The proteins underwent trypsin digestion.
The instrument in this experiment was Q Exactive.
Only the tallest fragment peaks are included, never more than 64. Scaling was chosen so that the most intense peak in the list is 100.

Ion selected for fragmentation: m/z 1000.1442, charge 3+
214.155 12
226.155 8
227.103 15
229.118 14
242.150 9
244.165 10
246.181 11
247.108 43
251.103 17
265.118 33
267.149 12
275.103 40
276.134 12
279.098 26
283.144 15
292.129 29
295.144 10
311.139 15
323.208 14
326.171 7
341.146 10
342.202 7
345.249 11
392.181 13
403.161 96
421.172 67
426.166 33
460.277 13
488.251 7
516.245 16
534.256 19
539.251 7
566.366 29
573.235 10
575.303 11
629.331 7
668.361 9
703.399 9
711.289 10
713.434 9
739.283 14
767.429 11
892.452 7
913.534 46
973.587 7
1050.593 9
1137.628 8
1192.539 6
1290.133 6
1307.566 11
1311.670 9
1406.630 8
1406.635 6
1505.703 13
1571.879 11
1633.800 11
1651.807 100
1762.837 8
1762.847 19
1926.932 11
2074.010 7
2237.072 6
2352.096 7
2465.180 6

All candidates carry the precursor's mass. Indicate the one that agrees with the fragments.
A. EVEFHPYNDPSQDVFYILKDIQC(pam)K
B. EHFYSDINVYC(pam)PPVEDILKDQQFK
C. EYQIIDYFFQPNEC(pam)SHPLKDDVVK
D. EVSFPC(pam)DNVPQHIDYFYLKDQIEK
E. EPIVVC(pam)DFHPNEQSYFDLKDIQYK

The answer is C. Matched b and y ions by option: 1 for A, 0 for B, 17 for C, 1 for D and 1 for E.

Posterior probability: 90%
Fragment matches: QI-CO internal at 214.155, ID internal at 229.118, QI internal at 242.150, y2 at 246.181, DY-CO internal at 251.103, a2 at 265.118, FF-CO internal at 267.149, b2-H2O at 275.103, FQ internal at 276.134, DY internal at 279.098, YF-CO internal at 283.144, YQ internal at 292.129, FF internal at 295.144, YF internal at 311.139, PNE internal at 341.146, IID internal at 342.202, y3 at 345.249, IDY internal at 392.181, b3-H2O at 403.161, b3 at 421.172, DYF internal at 426.166, y4 at 460.277, b4-H2O at 516.245, b4 at 534.256, IDYF internal at 539.251, DYFF internal at 573.235, y5 at 575.303, b5-H2O at 629.331, PLKDDV internal at 668.361, y6 at 703.399, PNEC(pam)SH internal at 739.283, y8 at 913.534, y9 at 1050.593, y10 at 1137.628, y11 at 1311.670, y14-H2O at 1633.800, y14 at 1651.807, y15-NH3 at 1762.847, y16 at 1926.932, y17 at 2074.010, y18 at 2237.072, y19 at 2352.096, y20 at 2465.180